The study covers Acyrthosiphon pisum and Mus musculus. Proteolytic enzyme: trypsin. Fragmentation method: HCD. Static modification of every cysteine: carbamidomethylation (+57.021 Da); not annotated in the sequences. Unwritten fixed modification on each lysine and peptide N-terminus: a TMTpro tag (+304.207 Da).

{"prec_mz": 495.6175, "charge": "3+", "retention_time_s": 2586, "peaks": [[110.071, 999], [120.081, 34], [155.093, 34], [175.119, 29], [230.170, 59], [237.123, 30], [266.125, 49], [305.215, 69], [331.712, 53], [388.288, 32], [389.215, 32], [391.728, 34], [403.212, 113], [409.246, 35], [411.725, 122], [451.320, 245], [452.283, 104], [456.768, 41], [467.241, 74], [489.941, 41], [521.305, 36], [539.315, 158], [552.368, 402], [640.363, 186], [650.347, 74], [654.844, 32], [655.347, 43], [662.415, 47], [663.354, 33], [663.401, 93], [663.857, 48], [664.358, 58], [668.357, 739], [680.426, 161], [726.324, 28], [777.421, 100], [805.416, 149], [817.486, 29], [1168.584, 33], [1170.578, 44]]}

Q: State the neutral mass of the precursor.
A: Multiplying (m/z − 1.00728) by 3 gives a neutral mass of 1483.831 Da.

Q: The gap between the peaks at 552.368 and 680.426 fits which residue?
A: Gap 128.058: glutamine (Q), residue mass 128.059.

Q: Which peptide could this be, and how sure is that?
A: FSEHQTK
Match confidence: 99%

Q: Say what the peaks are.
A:
451.320 y1
552.368 y2
680.426 y3
817.486 y4
409.246 y4²⁺
452.283 b1
539.315 b2
668.357 b3
805.416 b4
403.212 b4²⁺
467.241 b5²⁺
662.415 y3-H2O
663.401 y3-NH3
331.712 y3-H2O²⁺
521.305 b2-H2O
650.347 b3-H2O
640.363 a3
777.421 a4
489.941 p-NH3³⁺
266.125 int HQ
110.071 imm. H
120.081 imm. F
305.215 cleaved tag

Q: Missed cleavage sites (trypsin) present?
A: No missed sites.

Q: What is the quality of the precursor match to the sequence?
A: +1.8 ppm, based on a calculated m/z of 495.6166.